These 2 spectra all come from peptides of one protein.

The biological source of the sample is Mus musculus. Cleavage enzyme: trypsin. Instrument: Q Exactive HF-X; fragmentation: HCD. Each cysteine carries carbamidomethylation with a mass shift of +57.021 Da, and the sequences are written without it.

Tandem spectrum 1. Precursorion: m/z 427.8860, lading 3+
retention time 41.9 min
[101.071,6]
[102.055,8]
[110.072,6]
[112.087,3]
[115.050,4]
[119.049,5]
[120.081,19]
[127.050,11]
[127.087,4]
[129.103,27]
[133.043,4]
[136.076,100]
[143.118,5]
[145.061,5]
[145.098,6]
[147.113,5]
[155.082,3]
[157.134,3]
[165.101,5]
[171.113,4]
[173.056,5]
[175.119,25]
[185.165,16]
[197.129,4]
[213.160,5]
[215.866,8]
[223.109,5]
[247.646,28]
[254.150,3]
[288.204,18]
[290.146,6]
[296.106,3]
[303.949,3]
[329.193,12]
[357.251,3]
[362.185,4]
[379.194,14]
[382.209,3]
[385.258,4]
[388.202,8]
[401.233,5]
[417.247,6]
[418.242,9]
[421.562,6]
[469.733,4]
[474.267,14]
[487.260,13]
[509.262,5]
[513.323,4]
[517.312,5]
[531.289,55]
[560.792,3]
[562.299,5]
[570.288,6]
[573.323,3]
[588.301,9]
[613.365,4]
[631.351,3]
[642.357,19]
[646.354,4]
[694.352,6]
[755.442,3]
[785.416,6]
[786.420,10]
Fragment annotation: y1 +R at 175.119; y2 +L at 288.204; y3 +E at 417.247; y4 +G at 474.267; y5 +G at 531.289; y6 +Y at 694.352; b2 +GD at 173.056; b6 at 588.301; b4-H2O at 382.209; b6-H2O at 570.288; a2 at 145.061; GG internal at 115.050; imm(E) at 102.055; imm(R-NH3) at 112.087; imm(Y) at 136.076
Sequence: GDKVTSYGGELR (99%)

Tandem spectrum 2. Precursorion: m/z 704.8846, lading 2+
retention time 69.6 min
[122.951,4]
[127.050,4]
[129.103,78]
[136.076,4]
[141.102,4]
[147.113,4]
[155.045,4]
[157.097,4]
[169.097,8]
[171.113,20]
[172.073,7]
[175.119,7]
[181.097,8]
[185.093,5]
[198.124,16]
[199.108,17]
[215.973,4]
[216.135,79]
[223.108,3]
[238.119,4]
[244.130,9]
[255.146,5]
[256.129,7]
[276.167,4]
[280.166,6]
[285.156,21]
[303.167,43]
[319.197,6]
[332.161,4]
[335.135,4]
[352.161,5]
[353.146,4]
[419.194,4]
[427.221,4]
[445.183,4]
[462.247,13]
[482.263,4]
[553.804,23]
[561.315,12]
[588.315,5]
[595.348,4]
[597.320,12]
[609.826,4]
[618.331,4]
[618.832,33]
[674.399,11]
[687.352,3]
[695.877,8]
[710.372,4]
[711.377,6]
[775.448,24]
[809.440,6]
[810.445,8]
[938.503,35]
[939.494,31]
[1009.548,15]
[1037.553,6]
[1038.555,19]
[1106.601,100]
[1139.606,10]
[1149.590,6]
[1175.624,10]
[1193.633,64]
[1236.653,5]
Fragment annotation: y1 +R at 175.119; y2 +T at 276.167; y3 +W at 462.247; y4 +V at 561.315; y5 +L at 674.399; y6 +T at 775.448; y7 +Y at 938.503; y8 +A at 1009.548; y9 +P at 1106.601; y9^2+ at 553.804; y10 +S at 1193.633; y10^2+ at 597.320; b2 +SK at 216.135; b3 +S at 303.167; y10-H2O at 1175.624; y10-H2O^2+ at 588.315; b2-H2O at 198.124; b2-NH3 at 199.108; b3-H2O at 285.156; prec-H2O^2+ at 695.877; PA-CO internal at 141.102; SP-CO internal at 157.097; PA internal at 169.097; SP internal at 185.093; SPA-H2O internal at 238.119; SPA internal at 256.129; PAY internal at 332.161; SPAY internal at 419.194; imm(Y) at 136.076
Sequence: SKSPAYTLVWTR (99%)
Probably co-isolated: GNPTVEVDLYTAK/2 at m/z 703.86, with y1 at 147.113; b2 at 172.073; y3 at 319.197; y4 at 482.263; y5 at 595.348; y6 at 710.372; y7 at 809.440; y9 at 1037.553

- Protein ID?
  Basement membrane-specific heparan sulfate proteoglycan core protein (Hspg2, Q05793).